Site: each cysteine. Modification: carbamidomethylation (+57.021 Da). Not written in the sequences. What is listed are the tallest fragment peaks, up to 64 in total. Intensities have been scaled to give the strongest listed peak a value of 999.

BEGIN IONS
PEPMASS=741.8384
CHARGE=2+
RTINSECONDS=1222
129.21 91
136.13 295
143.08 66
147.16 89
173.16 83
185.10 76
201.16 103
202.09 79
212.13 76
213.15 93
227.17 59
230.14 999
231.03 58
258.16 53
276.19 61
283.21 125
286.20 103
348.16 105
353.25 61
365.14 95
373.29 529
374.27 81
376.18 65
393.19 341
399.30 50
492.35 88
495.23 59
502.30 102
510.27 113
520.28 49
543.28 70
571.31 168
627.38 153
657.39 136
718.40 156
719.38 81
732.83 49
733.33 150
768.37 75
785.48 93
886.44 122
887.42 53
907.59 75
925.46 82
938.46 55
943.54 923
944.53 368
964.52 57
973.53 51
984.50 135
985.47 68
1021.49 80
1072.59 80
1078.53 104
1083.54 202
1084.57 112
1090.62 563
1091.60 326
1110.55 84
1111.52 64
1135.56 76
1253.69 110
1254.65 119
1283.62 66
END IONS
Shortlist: {"DNYFGTQFHPEK": "very strong"}
Modified residues: none
Molecular formula: C68H91N17O21
Monoisotopic mass: 1481.6575 Da
Precursor error: +3.2 ppm
Matched intensity: 68%
Bonds covered: 10 of 11
Source protein: Imidazole glycerol phosphate synthase subunit HisH (hisH, A9A5X2)
Residues: 171-182
Organism: Nitrosopumilus maritimus
Observed mass: 1481.662 Da
Matched peaks:
| m/z | ion |
|---|---|
| 129.21 | y1-H2O+ |
| 136.13 | Y immonium |
| 147.16 | y1+ |
| 212.13 | b2-H2O+ |
| 213.15 | b2-NH3+ |
| 230.14 | b2+ |
| 258.16 | y2-H2O+ |
| 276.19 | y2+ |
| 365.14 | a3+ |
| 373.29 | y3+ |
| 374.27 | y3+ 13C |
| 376.18 | b3-NH3+ |
| 393.19 | b3+ |
| 492.35 | y4-H2O+ |
| 510.27 | y4+ |
| 627.38 | y10++ |
| 657.39 | y5+ |
| 732.83 | precursor-H2O++ |
| 768.37 | y6-NH3+ |
| 785.48 | y6+ |
| 886.44 | y7+ |
| 887.42 | y7+ 13C |
| 925.46 | y8-H2O+ |
| 943.54 | y8+ |
| 944.53 | y8+ 13C |
| 973.53 | b8+ |
| 1072.59 | y9-H2O+ |
| 1090.62 | y9+ |
| 1091.60 | y9+ 13C |
| 1110.55 | b9+ |
| 1111.52 | b9+ 13C |
| 1253.69 | y10+ |

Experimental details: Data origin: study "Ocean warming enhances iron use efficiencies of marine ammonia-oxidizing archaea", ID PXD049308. Organism of origin: Nitrosopumilus maritimus SCM1. Sample details: strain: SCM1; material: whole cells; medium: trace metal clean medium with 1 mM ammonia. Protein digestion was performed with trypsin. Which instrument? Orbitrap Fusion. Fragment m/z values are accurate only to about 0.5.